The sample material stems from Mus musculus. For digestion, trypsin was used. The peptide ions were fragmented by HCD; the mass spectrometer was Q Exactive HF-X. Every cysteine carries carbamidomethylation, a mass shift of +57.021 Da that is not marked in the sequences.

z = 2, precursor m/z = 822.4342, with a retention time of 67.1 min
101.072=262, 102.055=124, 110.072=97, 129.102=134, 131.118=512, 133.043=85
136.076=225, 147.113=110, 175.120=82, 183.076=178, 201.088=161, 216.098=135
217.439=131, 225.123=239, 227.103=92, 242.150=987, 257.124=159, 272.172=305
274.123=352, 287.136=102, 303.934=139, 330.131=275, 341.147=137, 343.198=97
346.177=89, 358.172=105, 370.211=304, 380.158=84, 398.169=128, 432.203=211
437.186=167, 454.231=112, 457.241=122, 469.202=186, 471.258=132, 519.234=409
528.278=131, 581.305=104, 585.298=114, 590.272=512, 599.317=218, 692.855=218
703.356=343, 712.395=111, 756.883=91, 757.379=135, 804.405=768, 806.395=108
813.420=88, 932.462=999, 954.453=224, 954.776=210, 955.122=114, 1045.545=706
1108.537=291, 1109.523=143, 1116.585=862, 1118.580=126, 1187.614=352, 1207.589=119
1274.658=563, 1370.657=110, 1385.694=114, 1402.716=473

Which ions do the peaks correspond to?
101.072 → immonium Q
133.043 → immonium C(cam)
175.120 → y1
216.098 → internal QS
225.123 → b2-NH3
242.150 → b2
257.124 → internal QQ
272.172 → y2
287.136 → internal QSA
343.198 → internal LQT
358.172 → internal QSAA
370.211 → b3
432.203 → y3
457.241 → b4
519.234 → y4
528.278 → b5
581.305 → b6-H2O
590.272 → y5
599.317 → b6
692.855 → y13-H2O++
703.356 → y6
712.395 → b7
756.883 → y14-H2O++
757.379 → y14-NH3++
804.405 → y7
813.420 → precursor-H2O++
932.462 → y8
1045.545 → y9
1116.585 → y10
1187.614 → y11
1274.658 → y12
1385.694 → y13-NH3
1402.716 → y13

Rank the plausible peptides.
{"LQQSAALQTLASCPR": "99%"}

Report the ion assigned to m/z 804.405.
Peak m/z 804.405 -> y7: the last 7 residues (TLASCPR), charge 1+.

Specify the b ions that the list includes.
b2, b3, b4, b5, b6 and b7.